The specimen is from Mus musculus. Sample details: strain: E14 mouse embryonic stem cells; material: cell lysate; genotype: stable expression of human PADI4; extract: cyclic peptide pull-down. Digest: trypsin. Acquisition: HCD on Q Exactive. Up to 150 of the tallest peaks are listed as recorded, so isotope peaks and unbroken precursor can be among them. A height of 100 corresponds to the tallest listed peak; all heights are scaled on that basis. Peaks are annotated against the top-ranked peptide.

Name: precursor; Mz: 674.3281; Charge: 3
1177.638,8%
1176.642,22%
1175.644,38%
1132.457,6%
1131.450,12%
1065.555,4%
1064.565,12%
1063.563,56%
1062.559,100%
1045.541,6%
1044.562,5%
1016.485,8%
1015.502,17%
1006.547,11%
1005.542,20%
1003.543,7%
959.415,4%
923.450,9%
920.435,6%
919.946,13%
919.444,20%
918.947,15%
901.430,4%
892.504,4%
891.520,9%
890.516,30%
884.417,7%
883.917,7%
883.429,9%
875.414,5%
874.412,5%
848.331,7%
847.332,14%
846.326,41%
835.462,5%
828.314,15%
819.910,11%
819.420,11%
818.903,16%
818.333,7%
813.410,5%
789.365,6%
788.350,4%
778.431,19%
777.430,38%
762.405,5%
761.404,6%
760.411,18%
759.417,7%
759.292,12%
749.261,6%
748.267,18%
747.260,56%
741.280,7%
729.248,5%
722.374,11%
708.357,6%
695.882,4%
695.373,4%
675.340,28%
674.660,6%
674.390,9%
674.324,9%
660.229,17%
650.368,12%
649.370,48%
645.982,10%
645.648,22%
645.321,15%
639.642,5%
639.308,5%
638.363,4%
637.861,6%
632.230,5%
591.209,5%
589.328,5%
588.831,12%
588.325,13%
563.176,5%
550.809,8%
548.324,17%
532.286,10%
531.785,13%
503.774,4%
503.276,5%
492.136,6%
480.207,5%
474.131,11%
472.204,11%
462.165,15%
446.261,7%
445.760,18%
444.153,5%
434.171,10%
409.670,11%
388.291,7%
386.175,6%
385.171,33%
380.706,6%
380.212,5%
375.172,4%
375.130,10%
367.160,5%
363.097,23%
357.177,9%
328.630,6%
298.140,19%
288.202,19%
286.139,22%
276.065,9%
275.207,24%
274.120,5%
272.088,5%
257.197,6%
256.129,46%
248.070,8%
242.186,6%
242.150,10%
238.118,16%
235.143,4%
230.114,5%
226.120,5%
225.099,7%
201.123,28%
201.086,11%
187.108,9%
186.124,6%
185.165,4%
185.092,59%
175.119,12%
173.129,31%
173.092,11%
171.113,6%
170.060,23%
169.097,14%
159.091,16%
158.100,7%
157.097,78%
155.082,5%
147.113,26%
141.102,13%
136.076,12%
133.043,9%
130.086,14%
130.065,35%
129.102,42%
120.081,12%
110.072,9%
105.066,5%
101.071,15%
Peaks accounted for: 147.113 (y(1)+ +K), 275.207 (y(2)+ +K), 388.291 (y(3)+ +I), 548.324 (y(4)+ +C[Carbamidomethyl]), 649.370 (y(5)+ +T), 777.430 (y(6)+ +Q), 890.516 (y(7)+ +I), 445.760 (y(7)++), 1005.542 (y(8)+ +D), 503.276 (y(8)++), 1062.559 (y(9)+ +G), 531.785 (y(9)++), 1175.644 (y(10)+ +L), 588.325 (y(10)++), 637.861 (y(11)++ +V), 695.373 (y(12)++ +D), 818.903 (y(14)++ +SC[Carbamidomethyl]), 883.429 (y(15)++ +E), 918.947 (y(16)++ +A), 645.321 (y(17)+++ +P), 185.092 (b(2)+ +SP), 256.129 (b(3)+ +A), 385.171 (b(4)+ +E), 472.204 (b(5)+ +S), 632.230 (b(6)+ +C[Carbamidomethyl]), 747.260 (b(7)+ +D), 846.326 (b(8)+ +V), 959.415 (b(9)+ +L), 1131.450 (b(11)+ +GD), 129.102 (y(1)-H2O+), 130.086 (y(1)-NH3+), 257.197 (y(2)-H2O+), 759.417 (y(6)-H2O+), 380.212 (y(6)-H2O++), 380.706 (y(6)-NH3++), 1045.541 (y(9)-NH3+), 874.412 (y(15)-H2O++), 238.118 (b(3)-H2O+), 367.160 (b(4)-H2O+), 729.248 (b(7)-H2O+), 828.314 (b(8)-H2O+), 157.097 (a(2)+), 357.177 (a(4)+), 818.333 (a(8)+), 674.324 (precursor+++), 141.102 (internal PA-CO), 169.097 (internal PA), 171.113 (internal LG), 173.092 (internal AE-CO), 201.086 (internal AE), 230.114 (internal QT), 242.150 (internal IQ), 242.186 (internal IK), 248.070 (internal SC[Carbamidomethyl]), 274.120 (internal C[Carbamidomethyl]I), 276.065 (internal C[Carbamidomethyl]D), 286.139 (internal LGD), 298.140 (internal PAE), 363.097 (internal SC[Carbamidomethyl]D), 375.172 (internal TC[Carbamidomethyl]I), 462.165 (internal SC[Carbamidomethyl]DV), 492.136 (internal ESC[Carbamidomethyl]D), 660.229 (internal PAESC[Carbamidomethyl]D), 101.071 (immonium Q), 133.043 (immonium C(cam)), 158.100 (a(2)+ isotope), 386.175 (b(4)+ isotope), 446.261 (y(7)++ isotope), 503.774 (y(8)++ isotope), 532.286 (y(9)++ isotope), 588.831 (y(10)++ isotope), 589.328 (y(10)++ 2nd isotope), 638.363 (y(11)++ isotope), 650.368 (y(5)+ isotope), 674.660 (precursor+++ isotope), 748.267 (b(7)+ isotope), 778.431 (y(6)+ isotope), 847.332 (b(8)+ isotope), 848.331 (b(8)+ 2nd isotope), 891.520 (y(7)+ isotope), 919.444 (y(16)++ isotope), 919.946 (y(16)++ 2nd isotope), 1006.547 (y(8)+ isotope), 1063.563 (y(9)+ isotope), 1064.565 (y(9)+ 2nd isotope), 1132.457 (b(11)+ isotope), 1176.642 (y(10)+ isotope), 1177.638 (y(10)+ 2nd isotope)
Peptide matches:
* SPAESC[Carbamidomethyl]DVLGDIQTC[Carbamidomethyl]IKK | confident, 99%
Molecular formula: C83H141N23O31S2; Precursor mass error: +1.0 ppm; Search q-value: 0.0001; From protein: Myb-binding protein 1A (Mybbp1a, Q7TPV4); Residues: 607-624; Species: Mus musculus; Precursor neutral mass: 2019.962 Da